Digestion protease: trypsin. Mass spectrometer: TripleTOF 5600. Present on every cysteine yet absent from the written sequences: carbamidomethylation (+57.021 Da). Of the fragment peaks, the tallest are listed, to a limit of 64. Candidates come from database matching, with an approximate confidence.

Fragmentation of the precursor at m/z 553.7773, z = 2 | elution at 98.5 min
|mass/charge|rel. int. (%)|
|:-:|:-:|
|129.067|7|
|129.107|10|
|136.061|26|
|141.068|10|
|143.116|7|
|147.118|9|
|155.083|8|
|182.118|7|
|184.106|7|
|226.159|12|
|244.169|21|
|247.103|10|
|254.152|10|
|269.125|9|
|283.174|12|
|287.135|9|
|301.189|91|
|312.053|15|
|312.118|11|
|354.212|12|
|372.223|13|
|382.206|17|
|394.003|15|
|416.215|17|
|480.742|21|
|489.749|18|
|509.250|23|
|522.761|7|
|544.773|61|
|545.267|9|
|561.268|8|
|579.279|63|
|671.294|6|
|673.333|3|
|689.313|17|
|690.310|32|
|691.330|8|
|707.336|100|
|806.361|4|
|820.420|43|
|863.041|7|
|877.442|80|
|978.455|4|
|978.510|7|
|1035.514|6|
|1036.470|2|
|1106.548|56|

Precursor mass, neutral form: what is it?
It comes to 1105.540 Da, via (m/z − 1.00728) × 2.

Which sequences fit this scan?
#1 AGTGLQYDGPK 0.99

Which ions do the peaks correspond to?
y2 244.169
y3 301.189
y4 416.215
y5 579.279
y6 707.336
y7 820.420
y8 877.442
y9^2 489.749
y10 1035.514
b2 129.067
b4 287.135
b8 806.361
y5-H2O 561.268
y6-NH3 690.310
y9-H2O^2 480.742
y10-H2O^2 509.250
b4-H2O 269.125
b5-H2O 382.206
b7-H2O 673.333
p-H2O^2 544.773
p-NH3^2 545.267
p 1106.548
int. GP 155.083

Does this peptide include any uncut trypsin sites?
No missed cleavages.

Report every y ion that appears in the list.
y2, y3, y4, y5, y6, y7, y8, y9 and y10.